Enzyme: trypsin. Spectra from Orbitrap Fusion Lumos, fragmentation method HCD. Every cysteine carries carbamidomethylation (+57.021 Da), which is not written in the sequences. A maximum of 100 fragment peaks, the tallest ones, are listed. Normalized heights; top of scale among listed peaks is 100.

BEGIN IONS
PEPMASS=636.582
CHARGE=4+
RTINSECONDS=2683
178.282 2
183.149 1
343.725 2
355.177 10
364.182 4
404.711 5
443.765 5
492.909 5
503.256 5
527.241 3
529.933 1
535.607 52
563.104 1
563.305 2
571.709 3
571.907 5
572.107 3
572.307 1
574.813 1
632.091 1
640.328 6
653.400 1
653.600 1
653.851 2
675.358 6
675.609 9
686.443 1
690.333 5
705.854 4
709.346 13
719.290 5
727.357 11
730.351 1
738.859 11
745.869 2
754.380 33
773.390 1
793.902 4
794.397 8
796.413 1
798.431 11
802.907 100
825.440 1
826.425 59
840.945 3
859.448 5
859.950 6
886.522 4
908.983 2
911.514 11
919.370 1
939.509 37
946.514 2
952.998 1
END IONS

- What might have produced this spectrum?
  [-17.0265]-QMRQLSVIPPMMFDAEQRRVK [0.99]

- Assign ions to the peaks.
  343.725: y5++
355.177: b6-H2O++
364.182: b6++
404.711: b7-H2O++
443.765: y7++
503.256: y12+++
527.241: b4
535.607: y13+++
574.813: y9++
640.328: b5
686.443: y5
705.854: y11++
709.346: b6-H2O
719.290: PPMMFD internal
727.357: b6
745.869: y12-NH3++
754.380: y12++
793.902: y13-H2O++
794.397: y13-NH3++
798.431: a7
802.907: y13++
826.425: b7
859.448: y14++
859.950: y14++ iso1
886.522: y7
908.983: y15++
911.514: a8
939.509: b8

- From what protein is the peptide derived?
  Nuclear receptor corepressor 1 (NCOR1, O75376, Homo sapiens), residues 396 to 416 (not unique: other genes encoding it, 1).